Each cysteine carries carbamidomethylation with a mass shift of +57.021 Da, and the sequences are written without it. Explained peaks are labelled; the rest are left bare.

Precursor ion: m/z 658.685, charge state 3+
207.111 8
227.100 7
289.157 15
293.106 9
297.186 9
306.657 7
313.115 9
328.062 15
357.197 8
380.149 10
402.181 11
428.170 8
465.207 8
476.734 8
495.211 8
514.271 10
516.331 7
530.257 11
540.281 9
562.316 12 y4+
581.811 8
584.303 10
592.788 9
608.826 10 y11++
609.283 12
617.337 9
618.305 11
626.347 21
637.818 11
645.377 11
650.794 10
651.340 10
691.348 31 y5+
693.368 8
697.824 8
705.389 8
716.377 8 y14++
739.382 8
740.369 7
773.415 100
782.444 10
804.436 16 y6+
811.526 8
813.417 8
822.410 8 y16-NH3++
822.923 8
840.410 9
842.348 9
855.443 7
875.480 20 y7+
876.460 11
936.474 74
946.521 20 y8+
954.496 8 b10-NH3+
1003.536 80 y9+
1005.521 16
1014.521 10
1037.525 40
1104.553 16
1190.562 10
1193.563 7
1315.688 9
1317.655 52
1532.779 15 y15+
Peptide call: LSLQTGASNVGAAIEQMRK, 0.99
Modifications: none
Elemental formula: C82H144N26O28S
Calculated mass: 1973.0364 Da
Observed mass: 1973.033 Da
Residues the ladder does not order: L1-Q4, G6-S8, N9-V10, Q16-K19

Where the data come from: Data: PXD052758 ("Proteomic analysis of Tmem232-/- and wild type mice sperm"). The material is from Mus musculus. Sample conditions: material: sperm from caudal epididymis; time: 8 weeks old; multiplexed genotypes: Tmem232 knockout and wild type. Proteins were digested with trypsin. Run on timsTOF Pro. Charge deconvolution was applied to those fragments whose charge was readable.